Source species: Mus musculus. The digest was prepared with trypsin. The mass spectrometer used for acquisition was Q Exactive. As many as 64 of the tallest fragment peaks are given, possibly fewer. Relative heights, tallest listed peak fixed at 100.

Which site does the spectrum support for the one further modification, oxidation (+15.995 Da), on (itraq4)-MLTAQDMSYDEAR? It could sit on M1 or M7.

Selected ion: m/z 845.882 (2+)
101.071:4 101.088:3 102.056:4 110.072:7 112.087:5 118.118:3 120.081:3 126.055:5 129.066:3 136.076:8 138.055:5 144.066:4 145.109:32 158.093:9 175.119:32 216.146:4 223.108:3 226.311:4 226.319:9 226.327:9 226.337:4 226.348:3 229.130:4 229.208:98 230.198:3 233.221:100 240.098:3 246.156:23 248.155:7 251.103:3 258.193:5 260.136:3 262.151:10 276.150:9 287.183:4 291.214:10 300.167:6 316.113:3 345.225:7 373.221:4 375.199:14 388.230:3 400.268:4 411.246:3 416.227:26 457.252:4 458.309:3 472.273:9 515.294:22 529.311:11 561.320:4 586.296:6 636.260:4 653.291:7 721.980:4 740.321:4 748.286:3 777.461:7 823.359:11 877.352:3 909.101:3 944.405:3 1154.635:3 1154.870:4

M7 bears the modification, and the peptide is (itraq4)-MLTAQDM(ox)SYDEAR. The ions b1 at 276.150 and b4 at 561.320 fit M7 and not M1.

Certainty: 99%
Peak annotations:
Q immonium: 101.071
E immonium: 102.056
R-NH3 immonium: 112.087
Y immonium: 136.076
intact tag: 145.109
y1-NH3: 158.093
y1: 175.119
y2-NH3: 229.130
y2: 246.156
a1: 248.155
b1: 276.150
int DEA: 316.113
y3: 375.199
b3-H2O: 472.273
b4: 561.320
y5-NH3: 636.260
y5: 653.291
y6: 740.321
y7-CH4SO: 823.359